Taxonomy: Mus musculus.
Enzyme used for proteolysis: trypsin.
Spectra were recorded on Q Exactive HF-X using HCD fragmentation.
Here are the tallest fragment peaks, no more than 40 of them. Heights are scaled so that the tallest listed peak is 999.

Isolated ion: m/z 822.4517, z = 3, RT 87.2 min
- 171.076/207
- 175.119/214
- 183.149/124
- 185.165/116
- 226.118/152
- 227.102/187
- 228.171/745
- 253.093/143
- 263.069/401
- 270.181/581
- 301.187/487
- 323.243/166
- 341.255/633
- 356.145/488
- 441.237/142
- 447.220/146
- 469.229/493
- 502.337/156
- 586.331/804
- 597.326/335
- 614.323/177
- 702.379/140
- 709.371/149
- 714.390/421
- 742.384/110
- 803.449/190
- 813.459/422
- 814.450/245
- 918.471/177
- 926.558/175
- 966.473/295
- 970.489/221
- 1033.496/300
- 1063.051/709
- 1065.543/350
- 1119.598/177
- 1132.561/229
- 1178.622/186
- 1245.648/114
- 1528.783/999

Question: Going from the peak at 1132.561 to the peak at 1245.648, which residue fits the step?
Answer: With a residue mass of 113.084, leucine or isoleucine (L/I) matches the gap of 113.087.

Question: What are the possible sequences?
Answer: VKIPEELKPWLVDDWDLITR (0.99)

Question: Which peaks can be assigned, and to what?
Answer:
175.119,y1
228.171,b2
323.243,b3-H2O
341.255,b3
356.145,int(PEE)
469.229,int(IPEE)
502.337,y4
597.326,int(PEELK)
614.323,y10-H2O^2
803.449,y6
918.471,y7
1033.496,y8
1063.051,y17^2
1119.598,y18^2
1132.561,y9
1245.648,y10
1528.783,y12
Further peaks fit a co-eluting peptide: LAGPQLVQMFIGDGAK/2 at m/z 822.94, with y5 447.220, y9 966.473, y10 1065.543, y11 1178.622